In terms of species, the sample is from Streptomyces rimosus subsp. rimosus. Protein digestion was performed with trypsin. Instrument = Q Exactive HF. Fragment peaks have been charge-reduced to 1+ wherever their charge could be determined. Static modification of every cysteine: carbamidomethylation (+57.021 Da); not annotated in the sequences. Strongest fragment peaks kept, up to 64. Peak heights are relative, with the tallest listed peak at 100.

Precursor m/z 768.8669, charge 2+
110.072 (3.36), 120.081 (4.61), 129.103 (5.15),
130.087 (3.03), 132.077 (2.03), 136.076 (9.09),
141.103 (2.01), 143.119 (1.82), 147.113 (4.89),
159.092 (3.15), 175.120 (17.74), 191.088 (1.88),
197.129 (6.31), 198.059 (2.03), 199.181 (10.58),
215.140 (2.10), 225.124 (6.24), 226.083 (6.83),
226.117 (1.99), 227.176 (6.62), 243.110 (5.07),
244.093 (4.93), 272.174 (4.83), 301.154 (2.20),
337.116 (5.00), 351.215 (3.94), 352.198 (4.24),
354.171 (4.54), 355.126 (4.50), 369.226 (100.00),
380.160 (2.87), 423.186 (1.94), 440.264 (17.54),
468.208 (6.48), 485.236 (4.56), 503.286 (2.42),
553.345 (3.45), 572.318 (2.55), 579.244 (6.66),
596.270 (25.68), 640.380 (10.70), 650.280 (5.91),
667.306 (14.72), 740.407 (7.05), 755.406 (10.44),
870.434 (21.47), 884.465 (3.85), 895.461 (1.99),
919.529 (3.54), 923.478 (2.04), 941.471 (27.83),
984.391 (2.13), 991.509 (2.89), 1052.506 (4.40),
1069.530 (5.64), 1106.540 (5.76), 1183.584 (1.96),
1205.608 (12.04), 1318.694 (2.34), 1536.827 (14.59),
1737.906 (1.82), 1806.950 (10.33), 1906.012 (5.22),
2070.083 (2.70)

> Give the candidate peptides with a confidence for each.
#1 (pyro)-QLENQADDSLAPPR: firm

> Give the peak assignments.
175.120 = y_1 | 197.129 = a_2 | 225.124 = b_2 | 226.083 = int. EN-H2O | 243.110 = int. NQ | 244.093 = int. EN | 272.174 = y_2 | 351.215 = y_3-H2O | 352.198 = y_3-NH3 | 354.171 = b_3 | 369.226 = y_3 | 440.264 = y_4 | 468.208 = b_4 | 485.236 = int. LENQ | 553.345 = y_5 | 579.244 = b_5-NH3 | 596.270 = b_5 | 640.380 = y_6 | 650.280 = b_6-NH3 | 667.306 = b_6 | 755.406 = y_7 | 870.434 = y_8 | 941.471 = y_9 | 984.391 = b_9 | 1052.506 = y_10-NH3 | 1069.530 = y_10 | 1183.584 = y_11

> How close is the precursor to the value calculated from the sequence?
By calculation the m/z is 768.8681, which means an error of -1.5 ppm.

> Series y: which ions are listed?
y1, y2, y3, y4, y5, y6, y7, y8, y9, y10 and y11.

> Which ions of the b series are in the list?
b2, b3, b4, b5, b6 and b9.

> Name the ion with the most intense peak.
The m/z 369.226 peak is y_3, meaning the last 3 residues (PPR), charge 1+.